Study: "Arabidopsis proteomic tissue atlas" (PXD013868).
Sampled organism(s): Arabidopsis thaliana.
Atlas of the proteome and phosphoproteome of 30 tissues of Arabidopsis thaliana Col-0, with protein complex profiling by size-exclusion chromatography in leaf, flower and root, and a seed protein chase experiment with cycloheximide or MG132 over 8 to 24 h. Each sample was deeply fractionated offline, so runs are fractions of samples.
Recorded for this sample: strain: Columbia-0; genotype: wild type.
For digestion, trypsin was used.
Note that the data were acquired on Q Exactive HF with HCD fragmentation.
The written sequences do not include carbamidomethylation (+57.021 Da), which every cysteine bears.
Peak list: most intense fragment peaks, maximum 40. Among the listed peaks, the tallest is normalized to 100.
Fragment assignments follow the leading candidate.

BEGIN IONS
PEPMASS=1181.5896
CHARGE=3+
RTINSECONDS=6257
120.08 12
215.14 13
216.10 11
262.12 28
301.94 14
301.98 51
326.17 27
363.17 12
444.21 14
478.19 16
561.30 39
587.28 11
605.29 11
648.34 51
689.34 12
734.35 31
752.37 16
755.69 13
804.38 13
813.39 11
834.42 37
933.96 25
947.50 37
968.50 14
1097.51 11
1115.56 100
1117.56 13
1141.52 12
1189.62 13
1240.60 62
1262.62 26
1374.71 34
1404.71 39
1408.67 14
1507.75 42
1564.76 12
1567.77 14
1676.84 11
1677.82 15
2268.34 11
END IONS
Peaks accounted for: 561.30 [y5], 648.34 [y6], 834.42 [y7], 947.50 [y8], 1189.62 [y10], 1404.71 [y13], 1567.77 [y14], 216.10 [b2], 444.21 [b4], 1141.52 [b10], 1240.60 [b11], 1408.67 [b13], 1507.75 [b14], 1564.76 [b15], 120.08 [Imm-F]
Putative IDs:
#1 TNDIIFANHDVPAVGPVNTYGGTEIIWSPYGPK (confidence 0.90)
Modified residues: none
Elemental formula: C163H240N40O49
Monoisotopic mass: 3541.7518 Da
Error: -1.4 ppm
Bond coverage: 14 of 32
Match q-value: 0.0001
Measured neutral mass: 3541.747 Da